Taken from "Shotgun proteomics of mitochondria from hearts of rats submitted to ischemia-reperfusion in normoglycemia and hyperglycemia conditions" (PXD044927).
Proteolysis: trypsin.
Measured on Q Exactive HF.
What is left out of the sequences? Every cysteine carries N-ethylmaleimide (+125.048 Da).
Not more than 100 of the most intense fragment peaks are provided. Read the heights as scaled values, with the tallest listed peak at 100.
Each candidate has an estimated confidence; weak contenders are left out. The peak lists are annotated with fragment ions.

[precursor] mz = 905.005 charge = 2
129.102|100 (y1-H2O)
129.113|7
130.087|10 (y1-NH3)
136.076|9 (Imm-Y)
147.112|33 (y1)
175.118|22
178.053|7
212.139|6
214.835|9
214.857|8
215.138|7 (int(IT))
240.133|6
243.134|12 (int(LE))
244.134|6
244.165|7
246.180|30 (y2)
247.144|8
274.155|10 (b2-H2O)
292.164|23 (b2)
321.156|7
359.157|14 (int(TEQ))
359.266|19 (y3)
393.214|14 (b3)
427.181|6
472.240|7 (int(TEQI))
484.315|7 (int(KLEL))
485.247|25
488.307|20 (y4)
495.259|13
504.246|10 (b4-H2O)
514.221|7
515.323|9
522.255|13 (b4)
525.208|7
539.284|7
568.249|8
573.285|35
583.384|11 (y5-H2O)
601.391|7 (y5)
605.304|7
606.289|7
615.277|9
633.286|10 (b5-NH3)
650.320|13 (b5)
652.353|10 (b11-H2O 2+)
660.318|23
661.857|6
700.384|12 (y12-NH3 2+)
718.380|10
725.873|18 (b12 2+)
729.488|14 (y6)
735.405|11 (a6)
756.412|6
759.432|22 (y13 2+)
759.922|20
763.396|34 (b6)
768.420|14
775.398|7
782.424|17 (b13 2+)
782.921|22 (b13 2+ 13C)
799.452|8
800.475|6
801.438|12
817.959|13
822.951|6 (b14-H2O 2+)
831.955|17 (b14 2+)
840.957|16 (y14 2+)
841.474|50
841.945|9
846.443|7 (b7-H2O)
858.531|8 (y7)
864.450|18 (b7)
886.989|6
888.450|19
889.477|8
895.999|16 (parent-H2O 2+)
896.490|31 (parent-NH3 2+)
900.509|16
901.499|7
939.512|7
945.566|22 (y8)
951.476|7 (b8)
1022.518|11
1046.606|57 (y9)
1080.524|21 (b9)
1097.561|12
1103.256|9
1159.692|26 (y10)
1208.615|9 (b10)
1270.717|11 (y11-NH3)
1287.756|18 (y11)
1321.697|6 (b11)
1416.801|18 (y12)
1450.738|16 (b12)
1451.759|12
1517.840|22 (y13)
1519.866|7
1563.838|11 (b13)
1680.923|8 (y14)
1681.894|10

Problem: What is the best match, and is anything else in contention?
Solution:
1. KYTEQITSEKLELVK (0.99)

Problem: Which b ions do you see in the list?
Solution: b2, b3, b4, b5, b6, b7, b8, b9, b10, b11, b12, b13 and b14.

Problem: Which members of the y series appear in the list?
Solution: y1, y2, y3, y4, y5, y6, y7, y8, y9, y10, y11, y12, y13 and y14.

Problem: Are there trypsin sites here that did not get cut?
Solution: No cut occurred after K1 and K10, so the count is 2.